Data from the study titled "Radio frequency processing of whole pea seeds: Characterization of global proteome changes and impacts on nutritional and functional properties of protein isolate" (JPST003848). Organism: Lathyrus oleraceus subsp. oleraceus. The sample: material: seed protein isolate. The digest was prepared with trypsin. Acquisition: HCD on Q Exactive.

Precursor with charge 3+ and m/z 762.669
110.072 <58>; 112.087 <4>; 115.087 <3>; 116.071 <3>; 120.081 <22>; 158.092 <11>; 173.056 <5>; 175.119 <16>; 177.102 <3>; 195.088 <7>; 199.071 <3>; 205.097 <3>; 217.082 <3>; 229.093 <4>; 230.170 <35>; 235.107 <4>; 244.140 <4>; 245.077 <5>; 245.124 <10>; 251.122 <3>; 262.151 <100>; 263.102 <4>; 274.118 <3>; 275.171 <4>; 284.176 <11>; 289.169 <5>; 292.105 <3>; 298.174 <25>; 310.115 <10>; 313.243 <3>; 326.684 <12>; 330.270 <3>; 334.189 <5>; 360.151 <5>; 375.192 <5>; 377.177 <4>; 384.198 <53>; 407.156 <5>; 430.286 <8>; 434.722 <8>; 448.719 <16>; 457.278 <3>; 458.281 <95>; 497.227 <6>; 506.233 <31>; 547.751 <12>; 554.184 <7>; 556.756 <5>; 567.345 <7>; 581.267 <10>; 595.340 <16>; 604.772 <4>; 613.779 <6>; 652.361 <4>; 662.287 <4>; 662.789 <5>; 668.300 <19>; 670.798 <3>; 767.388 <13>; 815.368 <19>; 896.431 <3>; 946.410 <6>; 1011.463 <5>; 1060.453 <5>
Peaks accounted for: 110.07 [H immonium]; 112.09 [R-NH3 immonium]; 120.08 [F immonium]; 158.09 [y1-NH3]; 173.06 [GD internal]; 175.12 [y1]; 177.10 [GF-CO internal]; 195.09 [HG internal]; 199.07 [DT-H2O internal]; 205.10 [GF internal]; 217.08 [DT internal]; 229.09 [NN internal]; 230.17 [cleaved tag]; 235.11 [FS internal]; 244.14 [y2-H2O]; 245.08 [DE internal]; 245.12 [y2-NH3]; 262.15 [y2]; 263.10 [FD internal]; 289.17 [b2-H2O^2+]; 298.17 [b2^2+]; 310.12 [HGD internal]; 326.68 [b3^2+]; 360.15 [y3-NH3]; 375.19 [b4-H2O^2+]; 377.18 [y3]; 384.20 [b4^2+]; 407.16 [SGFD internal]; 430.29 [a1]; 448.72 [b5^2+]; 458.28 [b1]; 497.23 [b6-H2O^2+]; 506.23 [b6^2+]; 547.75 [b7-H2O^2+]; 556.76 [b7^2+]; 567.35 [a2]; 581.27 [y5]; 595.34 [b2]; 604.77 [b8-H2O^2+]; 613.78 [b8^2+]; 652.36 [b3]; 662.29 [b9-NH3^2+]; 662.79 [b9-NH3^2+ M+1]; 668.30 [y6]; 670.80 [b9^2+]; 767.39 [b4]; 815.37 [y7]; 896.43 [b5]; 946.41 [y8]; 1011.46 [b6]; 1060.45 [y9]
Suggested sequence: [+229.1629]-K[+100.0160]HGDEDTNNMFSGFDSR (90%)
Explained intensity: 93% | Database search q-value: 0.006 | Order taken from the database: G13-F14